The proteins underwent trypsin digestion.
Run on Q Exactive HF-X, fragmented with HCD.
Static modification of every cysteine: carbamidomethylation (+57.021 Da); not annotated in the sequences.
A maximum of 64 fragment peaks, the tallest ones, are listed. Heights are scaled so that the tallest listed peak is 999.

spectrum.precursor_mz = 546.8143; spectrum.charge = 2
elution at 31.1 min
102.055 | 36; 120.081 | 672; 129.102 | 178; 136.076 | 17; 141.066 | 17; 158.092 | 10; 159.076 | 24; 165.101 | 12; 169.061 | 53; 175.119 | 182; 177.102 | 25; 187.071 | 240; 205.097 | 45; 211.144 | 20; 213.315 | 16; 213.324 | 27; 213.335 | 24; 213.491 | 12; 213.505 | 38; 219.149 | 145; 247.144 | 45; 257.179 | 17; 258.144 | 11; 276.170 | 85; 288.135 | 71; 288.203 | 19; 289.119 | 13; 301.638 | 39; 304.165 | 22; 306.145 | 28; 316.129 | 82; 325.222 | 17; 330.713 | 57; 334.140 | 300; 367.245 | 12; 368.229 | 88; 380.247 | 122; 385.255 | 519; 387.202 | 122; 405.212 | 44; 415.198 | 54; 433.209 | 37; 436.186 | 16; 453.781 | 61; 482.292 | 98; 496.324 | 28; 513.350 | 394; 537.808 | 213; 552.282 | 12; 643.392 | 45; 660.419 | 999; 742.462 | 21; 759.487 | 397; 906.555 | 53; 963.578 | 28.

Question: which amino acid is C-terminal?
R (arginine).

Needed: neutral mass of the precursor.
Multiplying (m/z − 1.00728) by 2 gives a neutral mass of 1091.614 Da.

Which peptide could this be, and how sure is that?
EGFVFKPLR
Confidence: confident

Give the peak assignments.
a1 at 102.055; imm(F) at 120.081; y1-NH3 at 158.092; a2 at 159.076; b2-H2O at 169.061; y1 at 175.119; internal-GF-CO at 177.102; b2 at 187.071; internal-GF at 205.097; internal-PL at 211.144; internal-FV-CO at 219.149; internal-FV at 247.144; y4 2+ at 257.179; internal-FK at 276.170; y2 at 288.203; internal-GFV at 304.165; a3 at 306.145; b3-H2O at 316.129; y5 2+ at 330.713; b3 at 334.140; y3-H2O at 367.245; y3-NH3 at 368.229; y6 2+ at 380.247; y3 at 385.255; a4 at 405.212; b4-H2O at 415.198; b4 at 433.209; y7 2+ at 453.781; y8 2+ at 482.292; y4-NH3 at 496.324; y4 at 513.350; precursor-H2O 2+ at 537.808; y5-NH3 at 643.392; y5 at 660.419; y6-NH3 at 742.462; y6 at 759.487; y7 at 906.555; y8 at 963.578

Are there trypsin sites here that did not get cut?
No missed cleavages.

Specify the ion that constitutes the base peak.
The peak at m/z 660.419 belongs to y5, i.e. the last 5 residues (FKPLR), charge 1+.

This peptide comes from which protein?
Fetuin-B (hrg.L, A0A1L8G9Z5), residues 51 to 59; number of other genes with the same peptide: 1.

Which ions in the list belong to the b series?
b2, b3 and b4.